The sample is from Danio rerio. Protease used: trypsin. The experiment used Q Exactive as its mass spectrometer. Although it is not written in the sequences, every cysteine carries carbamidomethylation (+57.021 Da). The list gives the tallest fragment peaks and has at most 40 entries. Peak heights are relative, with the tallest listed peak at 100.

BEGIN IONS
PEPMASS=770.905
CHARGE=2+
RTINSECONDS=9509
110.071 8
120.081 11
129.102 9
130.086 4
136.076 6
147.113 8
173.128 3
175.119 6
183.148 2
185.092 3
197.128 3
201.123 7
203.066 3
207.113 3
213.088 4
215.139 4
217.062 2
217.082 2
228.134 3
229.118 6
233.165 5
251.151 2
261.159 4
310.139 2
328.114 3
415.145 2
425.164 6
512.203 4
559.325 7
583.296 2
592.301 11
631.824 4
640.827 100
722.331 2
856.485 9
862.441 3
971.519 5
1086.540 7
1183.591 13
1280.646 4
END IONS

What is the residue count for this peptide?
The peptide has 14 residues.

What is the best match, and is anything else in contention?
LFPPDDSPLPVTSR
How sure: 99%

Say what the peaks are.
imm F (120.081), int VT-CO (173.128), y1 (175.119), int SP (185.092), int PV (197.128), int VT (201.123), int DS (203.066), int PD (213.088), a2 (233.165), b2 (261.159), int PPD (310.139), int PDD (328.114), int PDDS (415.145), int PPDD (425.164), y5 (559.325), y11-H2O++ (583.296), y11++ (592.301), y12-H2O++ (631.824), y12++ (640.827), y8 (856.485), y9 (971.519), y10 (1086.540), y11 (1183.591), y12 (1280.646)